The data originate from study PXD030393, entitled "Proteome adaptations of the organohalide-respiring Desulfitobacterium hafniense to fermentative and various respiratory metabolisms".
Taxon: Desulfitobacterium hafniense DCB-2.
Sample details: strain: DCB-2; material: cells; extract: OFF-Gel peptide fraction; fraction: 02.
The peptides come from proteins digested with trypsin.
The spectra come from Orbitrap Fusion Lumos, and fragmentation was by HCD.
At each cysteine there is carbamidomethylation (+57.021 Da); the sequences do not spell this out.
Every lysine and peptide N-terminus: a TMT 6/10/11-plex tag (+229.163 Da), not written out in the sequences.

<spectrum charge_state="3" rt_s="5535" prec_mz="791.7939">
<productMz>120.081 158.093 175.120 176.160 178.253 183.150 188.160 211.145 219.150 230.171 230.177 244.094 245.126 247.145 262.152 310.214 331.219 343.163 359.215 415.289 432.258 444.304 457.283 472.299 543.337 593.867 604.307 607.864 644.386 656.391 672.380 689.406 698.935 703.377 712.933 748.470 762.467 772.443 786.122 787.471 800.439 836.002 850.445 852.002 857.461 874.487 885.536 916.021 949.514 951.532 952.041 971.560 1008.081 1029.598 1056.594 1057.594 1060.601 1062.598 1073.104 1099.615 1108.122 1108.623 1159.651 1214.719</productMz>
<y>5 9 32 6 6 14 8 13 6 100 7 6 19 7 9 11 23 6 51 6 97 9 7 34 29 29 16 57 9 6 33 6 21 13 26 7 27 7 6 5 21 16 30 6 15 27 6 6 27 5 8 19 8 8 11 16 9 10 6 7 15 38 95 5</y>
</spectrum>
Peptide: ELAEQGKPIVFVGDAVSR [0.99]
Modified residues: only the fixed ones | Theoretical neutral mass: 2372.3469 Da | Cleavages seen: 15 of 17 | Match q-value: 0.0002 | Protein: Peptidase M22 glycoprotease (Dhaf_1391, B8G2C9) | Taxon: Desulfitobacterium hafniense | Measured neutral mass: 2372.360 Da | Order not fixed by the main ion series: G13-D14, A15-V16
Annotation:
y1	175.120
y2	262.152
y4	432.258
y6	604.307
y7	703.377
y8	850.445
y9	949.514
y10	1062.598
y11	1159.651
y13++	787.471
y15++	916.021
y16++	951.532
y17++	1008.081
b1	359.215
b2	472.299
b3	543.337
b4	672.380
b5	800.439
b6	857.461
b7	1214.719
b7++	607.864
b8++	656.391
b9++	712.933
b10++	762.467
b11++	836.002
b12++	885.536
b14++	971.560
y1-NH3	158.093
y2-NH3	245.126
a1	331.219
a2	444.304
a4	644.386
a5	772.443
precursor-NH3+++	786.122
internal-PI-CO	183.150
internal-PI	211.145
internal-VF-CO	219.150
internal-GDA	244.094
internal-VF	247.145
internal-PIV	310.214
internal-VGDA	343.163
internal-GK	415.289
internal-PIVF	457.283
immonium F	120.081
cleaved tag	230.171
y16++ isotope	952.041